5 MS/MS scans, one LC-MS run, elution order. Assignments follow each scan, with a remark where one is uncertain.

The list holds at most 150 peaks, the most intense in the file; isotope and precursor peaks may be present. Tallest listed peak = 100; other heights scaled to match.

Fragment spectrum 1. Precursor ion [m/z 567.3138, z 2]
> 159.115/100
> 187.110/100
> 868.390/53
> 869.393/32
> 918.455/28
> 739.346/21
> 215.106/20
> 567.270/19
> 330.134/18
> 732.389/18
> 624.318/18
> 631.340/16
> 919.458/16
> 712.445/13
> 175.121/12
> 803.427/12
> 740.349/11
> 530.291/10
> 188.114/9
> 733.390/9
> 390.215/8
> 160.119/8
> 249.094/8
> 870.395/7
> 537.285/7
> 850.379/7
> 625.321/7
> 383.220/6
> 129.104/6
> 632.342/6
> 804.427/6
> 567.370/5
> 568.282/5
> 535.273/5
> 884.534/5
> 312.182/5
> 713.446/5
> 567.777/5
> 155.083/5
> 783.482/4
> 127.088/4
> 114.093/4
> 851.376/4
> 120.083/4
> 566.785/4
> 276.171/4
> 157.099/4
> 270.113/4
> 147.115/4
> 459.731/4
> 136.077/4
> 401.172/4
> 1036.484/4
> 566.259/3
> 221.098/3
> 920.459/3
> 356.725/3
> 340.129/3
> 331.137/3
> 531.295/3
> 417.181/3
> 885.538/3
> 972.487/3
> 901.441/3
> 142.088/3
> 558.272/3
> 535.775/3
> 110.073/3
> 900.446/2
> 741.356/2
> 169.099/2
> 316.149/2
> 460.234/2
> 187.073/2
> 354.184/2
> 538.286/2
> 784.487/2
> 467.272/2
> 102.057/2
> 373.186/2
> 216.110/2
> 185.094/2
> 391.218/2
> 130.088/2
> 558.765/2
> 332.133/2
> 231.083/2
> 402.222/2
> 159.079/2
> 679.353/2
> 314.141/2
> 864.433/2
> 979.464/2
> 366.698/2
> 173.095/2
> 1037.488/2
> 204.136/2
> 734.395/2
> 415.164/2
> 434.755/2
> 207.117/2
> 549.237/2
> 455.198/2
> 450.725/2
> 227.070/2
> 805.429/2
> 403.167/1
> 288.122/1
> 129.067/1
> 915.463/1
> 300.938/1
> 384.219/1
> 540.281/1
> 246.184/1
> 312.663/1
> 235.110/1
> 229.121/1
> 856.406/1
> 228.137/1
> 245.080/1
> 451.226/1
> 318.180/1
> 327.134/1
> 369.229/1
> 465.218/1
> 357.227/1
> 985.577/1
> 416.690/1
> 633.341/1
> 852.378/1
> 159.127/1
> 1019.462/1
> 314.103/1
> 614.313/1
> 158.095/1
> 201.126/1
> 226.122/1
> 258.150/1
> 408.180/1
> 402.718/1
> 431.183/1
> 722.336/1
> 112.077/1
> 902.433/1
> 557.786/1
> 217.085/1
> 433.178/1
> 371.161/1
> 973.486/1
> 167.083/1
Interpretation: M(+15.99)TTAPQQLVK as its M+1 isotope
Conf.: fairly confident, 90%
Mods: oxidation on M1 | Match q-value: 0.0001 | Source protein: Cytidine deaminase (C122C_0946, A0A9Q3XVM9) | Protein positions: 10-19 | Measured neutral mass: 1132.613 Da (M+1 peak)
Fragment matches:
| m/z | ion |
|---|---|
| 712.445 | y6 |
| 249.094 | b2 |
| 129.104 | y1-H2O |
| 884.534 | y8 |
| 713.446 | y6 M+1 |
| 783.482 | y7 |
| 147.115 | y1 |
| 221.098 | a2 |
| 356.725 | y6++ |
| 885.538 | y8 M+1 |
| 784.487 | y7 M+1 |
| 185.094 | b2-CH4SO |
| 130.088 | y1-NH3 |
| 332.133 | b3-H2O |
| 231.083 | b2-H2O |
| 403.167 | b4-H2O |
| 246.184 | y2 |
| 357.227 | y6++ M+1 |
| 985.577 | y9 |

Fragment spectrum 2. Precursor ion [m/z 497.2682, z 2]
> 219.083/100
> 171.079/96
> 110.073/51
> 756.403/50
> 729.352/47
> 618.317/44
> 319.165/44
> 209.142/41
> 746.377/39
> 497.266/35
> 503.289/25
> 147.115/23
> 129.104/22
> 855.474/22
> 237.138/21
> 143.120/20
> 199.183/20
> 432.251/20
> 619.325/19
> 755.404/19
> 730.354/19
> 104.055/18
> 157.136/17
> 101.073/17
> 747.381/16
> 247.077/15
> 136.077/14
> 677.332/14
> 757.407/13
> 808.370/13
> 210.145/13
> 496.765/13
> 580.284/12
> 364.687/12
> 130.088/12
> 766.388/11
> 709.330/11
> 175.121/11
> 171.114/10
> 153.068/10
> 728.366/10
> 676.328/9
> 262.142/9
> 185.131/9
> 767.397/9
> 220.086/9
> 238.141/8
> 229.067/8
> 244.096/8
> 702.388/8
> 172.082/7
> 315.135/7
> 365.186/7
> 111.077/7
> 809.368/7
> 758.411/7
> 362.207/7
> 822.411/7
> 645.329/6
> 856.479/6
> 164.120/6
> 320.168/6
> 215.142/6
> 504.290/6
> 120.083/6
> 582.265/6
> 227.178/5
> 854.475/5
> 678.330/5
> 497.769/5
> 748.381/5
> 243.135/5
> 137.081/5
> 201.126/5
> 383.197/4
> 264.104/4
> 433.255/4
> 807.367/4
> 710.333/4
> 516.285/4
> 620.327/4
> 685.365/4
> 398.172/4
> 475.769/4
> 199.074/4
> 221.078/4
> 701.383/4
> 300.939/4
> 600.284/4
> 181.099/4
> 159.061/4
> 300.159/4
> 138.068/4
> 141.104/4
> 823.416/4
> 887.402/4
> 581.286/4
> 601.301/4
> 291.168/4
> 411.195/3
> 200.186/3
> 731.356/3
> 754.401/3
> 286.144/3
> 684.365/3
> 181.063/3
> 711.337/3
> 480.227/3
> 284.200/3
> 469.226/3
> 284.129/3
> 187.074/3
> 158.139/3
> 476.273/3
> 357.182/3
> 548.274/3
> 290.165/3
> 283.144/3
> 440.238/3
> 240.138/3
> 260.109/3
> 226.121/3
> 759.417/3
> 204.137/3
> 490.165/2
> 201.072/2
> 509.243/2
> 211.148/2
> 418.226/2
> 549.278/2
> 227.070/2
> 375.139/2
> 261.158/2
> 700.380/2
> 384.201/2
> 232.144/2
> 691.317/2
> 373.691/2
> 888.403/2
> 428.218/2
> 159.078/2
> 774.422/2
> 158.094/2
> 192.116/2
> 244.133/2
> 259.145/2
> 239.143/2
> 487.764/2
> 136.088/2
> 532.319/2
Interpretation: GLLEAM(+15.99)ASGK as its M+1 isotope
Conf.: fairly confident, 90%
Mods: oxidation on M6 | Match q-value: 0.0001 | Measured neutral mass: 992.522 Da (M+1 peak)
Fragment matches:
| m/z | ion |
|---|---|
| 497.266 | p++ M+1 |
| 147.115 | y1 |
| 129.104 | y1-H2O |
| 143.120 | a2 |
| 104.055 | immonium M |
| 496.765 | p++ |
| 580.284 | y6 |
| 130.088 | y1-NH3 |
| 709.330 | y7 |
| 171.114 | b2 |
| 758.411 | y8-CH4SO |
| 362.207 | y4 |
| 822.411 | y8 |
| 645.329 | y7-CH4SO |
| 497.769 | p++ M+2 |
| 710.333 | y7 M+1 |
| 516.285 | y6-CH4SO |
| 823.416 | y8 M+1 |
| 581.286 | y6 M+1 |
| 291.168 | y3 |
| 711.337 | y7 M+2 |
| 284.200 | b3 |
| 759.417 | y8-CH4SO M+1 |
| 204.137 | y2 |
| 509.243 | y5 |
| 691.317 | y7-H2O |
| 487.764 | p-H2O++ |

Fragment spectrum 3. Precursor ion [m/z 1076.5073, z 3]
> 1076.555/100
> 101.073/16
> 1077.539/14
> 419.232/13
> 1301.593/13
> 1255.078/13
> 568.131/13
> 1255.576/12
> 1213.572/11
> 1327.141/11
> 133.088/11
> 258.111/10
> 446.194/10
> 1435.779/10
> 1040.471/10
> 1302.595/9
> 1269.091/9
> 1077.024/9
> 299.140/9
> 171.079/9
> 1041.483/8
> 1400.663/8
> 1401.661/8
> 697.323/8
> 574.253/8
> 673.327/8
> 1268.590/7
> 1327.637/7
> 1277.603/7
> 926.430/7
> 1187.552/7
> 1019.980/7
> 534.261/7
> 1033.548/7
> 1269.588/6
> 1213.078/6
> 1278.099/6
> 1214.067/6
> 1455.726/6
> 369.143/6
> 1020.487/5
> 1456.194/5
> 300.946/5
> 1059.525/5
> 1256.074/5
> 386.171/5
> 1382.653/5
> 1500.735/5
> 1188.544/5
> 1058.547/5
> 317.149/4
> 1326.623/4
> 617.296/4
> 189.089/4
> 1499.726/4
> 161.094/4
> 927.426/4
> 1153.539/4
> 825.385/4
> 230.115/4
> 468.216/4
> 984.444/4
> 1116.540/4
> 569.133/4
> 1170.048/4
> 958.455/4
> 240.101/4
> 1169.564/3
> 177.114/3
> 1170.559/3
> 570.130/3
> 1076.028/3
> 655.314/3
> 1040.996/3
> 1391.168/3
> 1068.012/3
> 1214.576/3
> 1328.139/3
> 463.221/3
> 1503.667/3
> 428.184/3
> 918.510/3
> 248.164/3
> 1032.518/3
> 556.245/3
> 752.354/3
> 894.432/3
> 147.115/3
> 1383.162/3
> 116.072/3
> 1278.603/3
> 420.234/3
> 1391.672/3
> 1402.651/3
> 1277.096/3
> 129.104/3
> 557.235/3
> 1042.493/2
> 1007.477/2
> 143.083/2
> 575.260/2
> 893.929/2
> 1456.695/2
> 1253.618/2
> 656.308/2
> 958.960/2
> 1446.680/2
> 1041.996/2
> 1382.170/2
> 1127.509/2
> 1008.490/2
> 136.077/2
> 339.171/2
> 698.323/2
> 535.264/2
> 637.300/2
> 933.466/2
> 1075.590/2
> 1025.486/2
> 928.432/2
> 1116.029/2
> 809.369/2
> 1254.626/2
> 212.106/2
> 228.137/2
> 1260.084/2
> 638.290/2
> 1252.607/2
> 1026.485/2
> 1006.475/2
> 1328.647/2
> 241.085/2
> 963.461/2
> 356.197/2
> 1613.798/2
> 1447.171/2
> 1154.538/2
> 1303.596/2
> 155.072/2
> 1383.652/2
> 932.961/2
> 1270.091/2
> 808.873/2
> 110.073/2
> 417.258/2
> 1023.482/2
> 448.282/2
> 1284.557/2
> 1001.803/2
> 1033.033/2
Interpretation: STQEQVQ(+0.98)SWASEHDIVVNFNTQYDGNTK as its M+1 isotope
Conf.: leaning, 65%
Alternatives: STQEQVQSWASEHDIVVNFNTQYDGNTK as its M+2 isotope [doubtful, 25%]
A deamidated peptide is hard to tell from a heavier isotope of the unmodified one.
Measured neutral mass: 3226.500 Da (M+1 peak)
Fragment matches under the best match:
| m/z | ion |
|---|---|
| 101.073 | immonium Q |
| 419.232 | y4 |
| 1301.593 | y11 |
| 1213.572 | y21++ M+1 |
| 1327.141 | y23++ |
| 446.194 | b4 |
| 1040.471 | y9 |
| 1302.595 | y11 M+1 |
| 1269.091 | y22-H2O++ M+1 |
| 299.140 | b3-H2O |
| 171.079 | b2-H2O |
| 1041.483 | y9 M+1 |
| 1400.663 | y12 |
| 1401.661 | y12 M+1 |
| 697.323 | y6 |
| 574.253 | b5 |
| 673.327 | b6 |
| 1268.590 | y22-H2O++ |
| 1327.637 | y23++ M+1 |
| 1277.603 | y22++ |
| 926.430 | y8 |
| 1187.552 | y10 |
| 534.261 | y5 |
| 1269.588 | y22-H2O++ M+2 |
| 1213.078 | y21++ |
| 1278.099 | y22++ M+1 |
| 1214.067 | y21++ M+2 |
| 386.171 | int(QEQ) |
| 1382.653 | y12-H2O |
| 1500.735 | y13 M+1 |
| 317.149 | b3 |
| 189.089 | b2 |
| 1499.726 | y13 |
| 161.094 | a2 |
| 927.426 | y8 M+1 |
| 825.385 | y7 |
| 1169.564 | y20++ |
| 655.314 | b6-H2O |
| 1040.996 | y18++ |
| 1391.168 | y24++ |
| 1068.012 | y19-NH3++ |
| 1214.576 | y21++ M+3 |
| 1328.139 | y23++ M+2 |
| 428.184 | b4-H2O |
| 248.164 | y2 |
| 556.245 | b5-H2O |
| 147.115 | y1 |
| 116.072 | y2-NH3++ |
| 1278.603 | y22++ M+2 |
| 420.234 | y4 M+1 |
| 1391.672 | y24++ M+1 |
| 129.104 | y1-H2O |
| 557.235 | b5-NH3 |
| 1042.493 | y9 M+2 |
| 575.260 | b5 M+1 |
| 1446.680 | y25-H2O++ |
| 1382.170 | y24-H2O++ |
| 136.077 | immonium Y |
| 698.323 | y6 M+1 |
| 535.264 | y5 M+1 |
| 933.466 | y16++ M+1 |
| 928.432 | y8 M+2 |
| 1328.647 | y23++ M+3 |
| 963.461 | b17++ |
| 1447.171 | y25-H2O++ M+1 |
| 1303.596 | y11 M+2 |
| 1383.652 | y12-H2O M+1 |
| 932.961 | y16++ |
| 1270.091 | y22-H2O++ M+3 |
| 110.073 | immonium H |
| 1284.557 | y11-NH3 |

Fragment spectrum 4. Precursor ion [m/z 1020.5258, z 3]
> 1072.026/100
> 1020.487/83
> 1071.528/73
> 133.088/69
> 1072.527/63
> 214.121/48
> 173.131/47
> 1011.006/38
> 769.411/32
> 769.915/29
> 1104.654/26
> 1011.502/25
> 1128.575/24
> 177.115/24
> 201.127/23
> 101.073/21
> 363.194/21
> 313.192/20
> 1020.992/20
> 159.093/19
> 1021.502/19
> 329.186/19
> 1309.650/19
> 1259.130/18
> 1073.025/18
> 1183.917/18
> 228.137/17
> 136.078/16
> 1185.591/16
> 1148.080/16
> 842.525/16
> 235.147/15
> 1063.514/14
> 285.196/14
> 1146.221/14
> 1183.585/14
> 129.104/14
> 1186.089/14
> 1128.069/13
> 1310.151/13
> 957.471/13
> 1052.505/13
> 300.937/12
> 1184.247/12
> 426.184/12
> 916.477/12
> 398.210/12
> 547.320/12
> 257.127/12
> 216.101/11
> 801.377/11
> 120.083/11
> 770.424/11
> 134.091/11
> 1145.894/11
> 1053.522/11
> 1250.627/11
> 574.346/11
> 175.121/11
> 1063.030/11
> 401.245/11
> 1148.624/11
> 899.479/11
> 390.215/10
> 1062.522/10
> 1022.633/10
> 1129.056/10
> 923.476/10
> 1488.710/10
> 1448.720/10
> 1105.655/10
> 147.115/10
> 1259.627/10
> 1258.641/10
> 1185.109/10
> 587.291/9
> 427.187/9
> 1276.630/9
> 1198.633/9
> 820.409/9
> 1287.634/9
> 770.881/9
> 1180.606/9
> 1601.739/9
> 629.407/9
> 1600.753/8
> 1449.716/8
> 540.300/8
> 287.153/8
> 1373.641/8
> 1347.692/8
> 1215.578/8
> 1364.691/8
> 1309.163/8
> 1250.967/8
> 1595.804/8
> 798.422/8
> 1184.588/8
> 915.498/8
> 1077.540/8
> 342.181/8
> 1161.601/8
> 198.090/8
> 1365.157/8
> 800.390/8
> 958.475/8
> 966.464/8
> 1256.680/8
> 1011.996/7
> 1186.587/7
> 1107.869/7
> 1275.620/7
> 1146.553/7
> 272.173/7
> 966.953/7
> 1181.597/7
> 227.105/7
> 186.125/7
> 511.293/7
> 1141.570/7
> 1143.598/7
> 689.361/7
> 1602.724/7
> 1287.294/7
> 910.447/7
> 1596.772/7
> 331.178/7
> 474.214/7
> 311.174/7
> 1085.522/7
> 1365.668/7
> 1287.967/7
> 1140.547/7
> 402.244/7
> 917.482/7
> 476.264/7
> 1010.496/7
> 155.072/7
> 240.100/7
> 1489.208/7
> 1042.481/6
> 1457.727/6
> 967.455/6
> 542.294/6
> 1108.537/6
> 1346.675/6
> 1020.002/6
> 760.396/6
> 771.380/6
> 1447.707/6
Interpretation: GGVVQTFNLPLTSDEETALQHSADAISEK as its M+2 isotope
Conf.: leaning, 70%
Alternatives: GGVVQTFN(+0.98)LPLTSDEETALQHSADAISEK as its M+1 isotope [doubtful, 15%]
A deamidated peptide is hard to tell from a heavier isotope of the unmodified one.
Source protein: L-lactate dehydrogenase (C122C_1326, A0ABP2B4R0) | Protein positions: 271-299 | Measured neutral mass: 3058.556 Da (M+2 peak)
Fragment matches under the best match:
| m/z | ion |
|---|---|
| 1072.026 | y20++ M+1 |
| 1071.528 | y20++ |
| 1072.527 | y20++ M+2 |
| 214.121 | b3 |
| 1128.575 | y21++ M+1 |
| 101.073 | immonium Q |
| 363.194 | y3 |
| 313.192 | b4 |
| 329.186 | int(VQT) |
| 1073.025 | y20++ M+3 |
| 285.196 | a4 |
| 129.104 | y1-H2O |
| 1128.069 | y21++ |
| 957.471 | y9 |
| 916.477 | b9 |
| 547.320 | y5 |
| 120.083 | immonium F |
| 1063.030 | y20-H2O++ M+1 |
| 899.479 | b9-NH3 |
| 1062.522 | y20-H2O++ |
| 147.115 | y1 |
| 1258.641 | y23++ |
| 1185.109 | y22++ |
| 1198.633 | y11 |
| 820.409 | y8 |
| 1180.606 | y11-H2O |
| 1364.691 | y25-NH3++ |
| 1309.163 | y24++ |
| 958.475 | y9 M+1 |
| 966.464 | y18++ |
| 186.125 | a3 |
| 689.361 | b7 |
| 311.174 | int(VQT-H2O) |
| 1085.522 | y10 |
| 917.482 | b9 M+1 |
| 542.294 | b6 |
| 1447.707 | b28-NH3++ |

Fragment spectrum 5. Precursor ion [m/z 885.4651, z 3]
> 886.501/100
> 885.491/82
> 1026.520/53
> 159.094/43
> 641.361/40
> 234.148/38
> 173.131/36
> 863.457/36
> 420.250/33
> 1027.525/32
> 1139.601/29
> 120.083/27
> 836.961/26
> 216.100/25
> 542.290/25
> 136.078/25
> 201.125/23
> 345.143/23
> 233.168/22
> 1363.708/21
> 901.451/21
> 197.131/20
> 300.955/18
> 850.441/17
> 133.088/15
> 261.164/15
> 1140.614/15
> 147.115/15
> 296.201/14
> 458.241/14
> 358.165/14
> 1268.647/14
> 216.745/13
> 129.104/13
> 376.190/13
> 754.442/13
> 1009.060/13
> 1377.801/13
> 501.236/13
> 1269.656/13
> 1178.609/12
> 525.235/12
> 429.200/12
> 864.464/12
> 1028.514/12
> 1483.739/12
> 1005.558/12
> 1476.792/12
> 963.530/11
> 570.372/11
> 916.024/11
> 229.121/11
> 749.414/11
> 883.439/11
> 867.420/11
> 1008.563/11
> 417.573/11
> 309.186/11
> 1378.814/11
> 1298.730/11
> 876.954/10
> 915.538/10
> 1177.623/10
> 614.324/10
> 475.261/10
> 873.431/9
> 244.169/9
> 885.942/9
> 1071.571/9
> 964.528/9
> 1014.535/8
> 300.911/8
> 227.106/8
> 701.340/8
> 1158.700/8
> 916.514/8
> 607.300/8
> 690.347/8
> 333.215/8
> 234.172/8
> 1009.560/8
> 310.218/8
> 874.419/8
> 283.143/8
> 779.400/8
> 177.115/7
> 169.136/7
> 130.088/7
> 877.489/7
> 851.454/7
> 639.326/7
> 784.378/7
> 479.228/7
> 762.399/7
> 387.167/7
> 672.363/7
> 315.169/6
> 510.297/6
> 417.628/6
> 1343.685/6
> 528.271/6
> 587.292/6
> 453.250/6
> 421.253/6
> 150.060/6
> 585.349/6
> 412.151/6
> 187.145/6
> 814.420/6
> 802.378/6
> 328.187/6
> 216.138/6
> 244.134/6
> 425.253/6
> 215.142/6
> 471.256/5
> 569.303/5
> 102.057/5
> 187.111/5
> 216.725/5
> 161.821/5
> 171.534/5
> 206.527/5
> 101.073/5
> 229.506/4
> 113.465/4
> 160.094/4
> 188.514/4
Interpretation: SIWAETNVIGVSQEIYNDTISVSK as its M+1 isotope
Conf.: confident, 99%
Mods: none | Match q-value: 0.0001 | Measured neutral mass: 2653.373 Da (M+1 peak)
Fragment matches:
| m/z | ion |
|---|---|
| 1026.520 | y9 |
| 159.094 | immonium W |
| 234.148 | y2 |
| 173.131 | a2 |
| 863.457 | y8 |
| 420.250 | y4 |
| 1027.525 | y9 M+1 |
| 1139.601 | y10 |
| 136.078 | immonium Y |
| 201.125 | b2 |
| 345.143 | int(ETN) |
| 901.451 | b8 |
| 1140.614 | y10 M+1 |
| 147.115 | y1 |
| 458.241 | b4 |
| 1268.647 | y11 |
| 129.104 | y1-H2O |
| 1269.656 | y11 M+1 |
| 864.464 | y8 M+1 |
| 1483.739 | y13 |
| 749.414 | y7 |
| 883.439 | b8-H2O |
| 309.186 | y6-NH3++ |
| 876.954 | y16++ |
| 1071.571 | b10 |
| 1014.535 | b9 |
| 690.347 | y12-NH3++ |
| 333.215 | y3 |
| 130.088 | y1-NH3 |
| 784.378 | b7-H2O |
| 387.167 | int(WAE) |
| 315.169 | int(TNV) |
| 587.292 | b5 |
| 421.253 | y4 M+1 |
| 802.378 | b7 |
| 216.138 | y2-H2O |
| 244.134 | int(GVS) |
| 102.057 | immonium E |
| 101.073 | immonium Q |

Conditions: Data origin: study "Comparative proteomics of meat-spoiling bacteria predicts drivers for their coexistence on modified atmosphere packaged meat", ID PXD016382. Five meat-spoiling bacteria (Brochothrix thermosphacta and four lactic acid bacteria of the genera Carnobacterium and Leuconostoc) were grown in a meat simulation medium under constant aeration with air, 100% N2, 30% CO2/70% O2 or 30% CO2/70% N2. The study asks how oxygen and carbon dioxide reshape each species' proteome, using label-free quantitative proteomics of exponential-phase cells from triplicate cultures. Sample conditions: material: bacterial cells; medium: meat simulation medium; time: exponential growth phase. Digested with trypsin. The measurements used Q Exactive HF-X as the mass spectrometer and HCD for fragmentation.